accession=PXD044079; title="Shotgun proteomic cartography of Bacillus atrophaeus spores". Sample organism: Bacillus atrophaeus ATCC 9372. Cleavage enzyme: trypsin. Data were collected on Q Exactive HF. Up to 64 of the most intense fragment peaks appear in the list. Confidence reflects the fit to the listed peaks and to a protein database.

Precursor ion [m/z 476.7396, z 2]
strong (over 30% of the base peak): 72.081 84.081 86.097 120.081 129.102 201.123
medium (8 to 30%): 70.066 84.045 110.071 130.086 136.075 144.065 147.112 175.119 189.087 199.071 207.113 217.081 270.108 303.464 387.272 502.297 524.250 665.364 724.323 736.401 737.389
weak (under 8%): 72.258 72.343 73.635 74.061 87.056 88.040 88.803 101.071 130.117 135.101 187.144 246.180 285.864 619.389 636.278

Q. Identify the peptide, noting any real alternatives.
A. DTAYDVIR (99%)

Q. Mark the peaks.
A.
* 72.081 = imm(V)
* 74.061 = imm(T)
* 86.097 = imm(L/I)
* 88.040 = a1
* 136.075 = imm(Y)
* 175.119 = y1
* 189.087 = a2
* 199.071 = b2-H2O
* 217.081 = b2
* 270.108 = b3-H2O
* 387.272 = y3
* 502.297 = y4
* 665.364 = y5
* 736.401 = y6

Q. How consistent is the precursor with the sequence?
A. The calculated m/z is 476.7404, so the error is -1.6 ppm.

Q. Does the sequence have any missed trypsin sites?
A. Missed sites: 0.

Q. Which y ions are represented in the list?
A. y1, y3, y4, y5 and y6.